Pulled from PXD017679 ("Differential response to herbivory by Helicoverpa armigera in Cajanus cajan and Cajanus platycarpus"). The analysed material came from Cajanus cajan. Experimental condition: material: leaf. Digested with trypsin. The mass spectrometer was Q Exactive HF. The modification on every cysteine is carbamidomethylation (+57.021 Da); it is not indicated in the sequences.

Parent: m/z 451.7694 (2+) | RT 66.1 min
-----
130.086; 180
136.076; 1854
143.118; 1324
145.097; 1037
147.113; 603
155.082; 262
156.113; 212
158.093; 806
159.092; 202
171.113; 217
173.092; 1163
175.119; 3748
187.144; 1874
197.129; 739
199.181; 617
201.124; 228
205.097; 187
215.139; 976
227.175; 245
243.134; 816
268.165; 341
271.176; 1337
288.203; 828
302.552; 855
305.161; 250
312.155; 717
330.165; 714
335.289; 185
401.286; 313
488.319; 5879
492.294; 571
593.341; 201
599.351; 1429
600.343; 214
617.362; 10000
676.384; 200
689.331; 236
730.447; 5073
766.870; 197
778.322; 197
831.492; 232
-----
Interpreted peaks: {"y5": 617.362, "y4": 488.319, "y6": 730.447, "y1": 175.119, "internal TI-CO": 187.144, "y5-H2O": 599.351, "y2-NH3": 271.176, "b2": 173.092, "a2": 145.097, "internal TI": 215.139, "y2": 288.203, "internal IE": 243.134, "y1-NH3": 158.093, "internal TI-H2O": 197.129, "internal IES-H2O": 312.155, "internal IES": 330.165, "internal IL-CO": 199.181, "b3-H2O": 268.165, "y3": 401.286, "b2-H2O": 155.082, "internal IL": 227.175, "y7": 831.492, "internal SI": 201.124}
Assignment: ATIESILR (0.99)
Mods: none
Theoretical neutral mass: 901.5233 Da
Precursor error: +1.1 ppm
Share of listed intensity explained: 83%
Protein match: peptidylprolyl isomerase (KK1_014923, A0A151SXG8)
Neutral mass: 901.524 Da